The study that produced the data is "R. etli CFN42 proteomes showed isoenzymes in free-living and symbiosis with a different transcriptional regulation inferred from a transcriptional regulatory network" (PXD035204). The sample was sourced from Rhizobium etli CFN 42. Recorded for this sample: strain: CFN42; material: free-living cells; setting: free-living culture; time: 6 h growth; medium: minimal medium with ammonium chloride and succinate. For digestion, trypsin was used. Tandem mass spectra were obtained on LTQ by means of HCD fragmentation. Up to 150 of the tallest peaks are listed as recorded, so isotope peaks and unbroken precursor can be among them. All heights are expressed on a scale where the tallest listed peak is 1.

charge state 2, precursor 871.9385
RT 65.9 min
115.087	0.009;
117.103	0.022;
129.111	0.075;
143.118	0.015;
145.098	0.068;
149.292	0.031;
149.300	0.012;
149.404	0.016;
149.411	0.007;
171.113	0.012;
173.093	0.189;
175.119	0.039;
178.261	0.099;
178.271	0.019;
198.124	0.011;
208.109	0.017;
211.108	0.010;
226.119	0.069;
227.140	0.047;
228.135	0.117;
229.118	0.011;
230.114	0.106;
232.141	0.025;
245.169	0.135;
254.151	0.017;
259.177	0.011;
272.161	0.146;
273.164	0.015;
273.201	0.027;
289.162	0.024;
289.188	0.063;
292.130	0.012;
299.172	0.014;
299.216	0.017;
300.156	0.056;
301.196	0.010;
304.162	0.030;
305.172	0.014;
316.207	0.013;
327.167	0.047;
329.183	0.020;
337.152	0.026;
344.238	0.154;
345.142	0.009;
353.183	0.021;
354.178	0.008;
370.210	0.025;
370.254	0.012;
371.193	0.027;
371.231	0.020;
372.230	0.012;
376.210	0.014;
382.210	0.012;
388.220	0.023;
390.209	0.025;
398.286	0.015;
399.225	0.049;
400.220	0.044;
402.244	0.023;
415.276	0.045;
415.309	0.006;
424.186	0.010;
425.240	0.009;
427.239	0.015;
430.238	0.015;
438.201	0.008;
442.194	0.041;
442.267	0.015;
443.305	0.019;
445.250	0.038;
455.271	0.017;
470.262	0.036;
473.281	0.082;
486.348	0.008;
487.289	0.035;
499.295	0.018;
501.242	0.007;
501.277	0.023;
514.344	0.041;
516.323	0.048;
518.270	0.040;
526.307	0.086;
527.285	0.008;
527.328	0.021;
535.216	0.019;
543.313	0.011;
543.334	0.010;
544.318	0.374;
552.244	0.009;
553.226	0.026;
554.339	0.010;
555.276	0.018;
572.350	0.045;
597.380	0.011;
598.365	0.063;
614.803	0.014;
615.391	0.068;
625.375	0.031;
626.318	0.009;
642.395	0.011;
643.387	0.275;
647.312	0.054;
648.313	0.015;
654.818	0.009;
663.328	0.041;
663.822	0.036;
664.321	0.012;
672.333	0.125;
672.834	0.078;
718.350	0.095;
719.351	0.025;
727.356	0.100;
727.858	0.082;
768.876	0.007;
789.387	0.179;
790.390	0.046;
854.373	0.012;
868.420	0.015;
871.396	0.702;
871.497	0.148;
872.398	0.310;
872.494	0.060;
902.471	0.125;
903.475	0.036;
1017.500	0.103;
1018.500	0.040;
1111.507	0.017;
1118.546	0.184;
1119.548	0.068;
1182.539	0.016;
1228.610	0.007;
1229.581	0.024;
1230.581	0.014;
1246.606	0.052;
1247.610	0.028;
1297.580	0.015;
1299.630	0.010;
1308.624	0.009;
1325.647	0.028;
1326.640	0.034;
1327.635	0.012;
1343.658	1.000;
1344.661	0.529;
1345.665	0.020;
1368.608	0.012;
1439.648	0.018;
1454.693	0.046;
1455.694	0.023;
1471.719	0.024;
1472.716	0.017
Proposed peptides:
* TAVQPQTDIAAEQTGGR, 0.99
Modified residues: none
Chemical formula: C71H119N23O28
Intensity explained: 51%
Bond coverage: 15 of 16
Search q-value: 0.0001
Protein match: Flagellar P-ring protein (flgI, Q2KCF7)
Location: 311-327
Measured neutral mass: 1741.862 Da
Order not fixed by the main ion series: T1-A2
Fragment ions:
143.12	int. AV-28
145.10	a2
171.11	int. AV
173.09	b2
175.12	y1
198.12	int. QP-28
226.12	int. QP
228.14	int. VQ
229.12	int. DI
230.11	int. QT
232.14	y2
254.15	b3-18
272.16	b3
273.16	b3 13C
289.16	y3
299.17	int. AVQ
300.16	int. DIA
327.17	int. PQT
345.14	int. QTD
354.18	int. QPQ
371.19	int. DIAA
382.21	b4-18
390.21	y4
400.22	b4
442.19	int. PQTD
501.24	y5-17
518.27	y5
555.28	int. PQTDI
614.80	y12-18^2
626.32	int. PQTDIA
647.31	y6
648.31	y6 13C
663.33	y13-18^2
672.33	y13^2
672.83	y13^2 13C
718.35	y7
719.35	y7 13C
727.36	y14-18^2
727.86	y14-18^2 13C
789.39	y8
790.39	y8 13C
902.47	y9
903.48	y9 13C
1017.50	y10
1018.50	y10 13C
1118.55	y11
1119.55	y11 13C
1229.58	y12-17
1230.58	y12-17 13C
1246.61	y12
1247.61	y12 13C
1325.65	y13-18
1326.64	y13-17
1327.64	y13-17 13C
1343.66	y13
1344.66	y13 13C
1345.67	y13 13C2
1471.72	y14
1472.72	y14 13C